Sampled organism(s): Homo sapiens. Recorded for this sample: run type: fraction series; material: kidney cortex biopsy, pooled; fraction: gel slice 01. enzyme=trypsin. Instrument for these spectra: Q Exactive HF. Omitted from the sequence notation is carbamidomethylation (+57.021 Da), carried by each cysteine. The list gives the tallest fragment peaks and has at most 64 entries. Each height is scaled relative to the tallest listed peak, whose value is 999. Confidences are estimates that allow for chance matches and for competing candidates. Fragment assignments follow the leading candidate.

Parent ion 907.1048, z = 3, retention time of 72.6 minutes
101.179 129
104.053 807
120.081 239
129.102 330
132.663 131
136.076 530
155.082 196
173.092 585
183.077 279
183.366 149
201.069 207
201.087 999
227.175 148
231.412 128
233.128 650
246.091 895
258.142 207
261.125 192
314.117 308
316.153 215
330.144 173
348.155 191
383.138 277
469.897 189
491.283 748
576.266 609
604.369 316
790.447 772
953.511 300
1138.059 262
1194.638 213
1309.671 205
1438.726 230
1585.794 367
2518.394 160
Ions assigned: y(4) = 491.283; y(5) +I = 604.369; y(6) +W = 790.447; y(7) +Y = 953.511; y(9) +QL = 1194.638; y(10) +D = 1309.671; y(11) +E = 1438.726; y(12) +F = 1585.794; b(2) +EA = 201.087; y(1)-H2O = 129.102; y(2)-H2O = 258.142; b(2)-H2O = 183.077; b(3)-H2O = 314.117; a(2) = 173.092; int PY-CO = 233.128; int MN = 246.091; int PY = 261.125; int SLD = 316.153; int PYS-H2O = 330.144; int PYS = 348.155; int PYSLD = 576.266; immonium M = 104.053; immonium F = 120.081; immonium Y = 136.076
Best hit: EAMNPYSLDIFEDQLYWISKEK [fairly high, 90%]
Modified residues: none
Elemental formula: C125H183N27O39S
Mass error: +1.4 ppm
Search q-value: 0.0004
From protein: Low-density lipoprotein receptor-related protein 2 (LRP2, P98164)
Location: 4270-4291
Organism: Homo sapiens
Precursor neutral mass: 2718.293 Da
Order not fixed by the main ion series: E1-A2, M3-I10, Q14-L15, S19-K22